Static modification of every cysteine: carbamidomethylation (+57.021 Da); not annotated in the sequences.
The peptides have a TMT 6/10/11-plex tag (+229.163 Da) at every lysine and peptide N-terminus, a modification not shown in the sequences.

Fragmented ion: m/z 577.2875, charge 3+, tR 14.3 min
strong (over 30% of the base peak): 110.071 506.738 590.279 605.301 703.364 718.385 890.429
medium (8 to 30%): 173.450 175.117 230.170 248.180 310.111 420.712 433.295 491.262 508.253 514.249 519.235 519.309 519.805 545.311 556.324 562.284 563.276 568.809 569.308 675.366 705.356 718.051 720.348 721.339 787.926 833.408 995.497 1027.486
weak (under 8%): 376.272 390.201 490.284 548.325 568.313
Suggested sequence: CEALHGDISQSQR
Match probability: 99%
PTMs: only the fixed ones | Calculated monoisotopic mass: 1728.8416 Da | Mass error: -0.5 ppm | Intensity explained: 72% | Backbone bonds with an ion: 9 of 12 | Order not shown by the fragments: S9-Q12
Peak labels: immonium H 110.071; y(1) 175.117; tag ion 230.170; int(HGD) 310.111; b(1) 390.201; b(5)++ 420.712; b(7)++ 506.738; y(9)++ 514.249; b(2) 519.235; a(3) 562.284; b(8)++ 563.276; b(3) 590.279; y(5) 605.301; a(4) 675.366; b(4) 703.364; y(6) 718.385; y(7) 833.408; y(8) 890.429; y(9) 1027.486

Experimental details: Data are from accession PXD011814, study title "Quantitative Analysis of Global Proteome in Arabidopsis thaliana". The sample was sourced from Arabidopsis thaliana. Proteolysis was carried out with trypsin. Acquisition details: instrument Q Exactive, fragmentation HCD.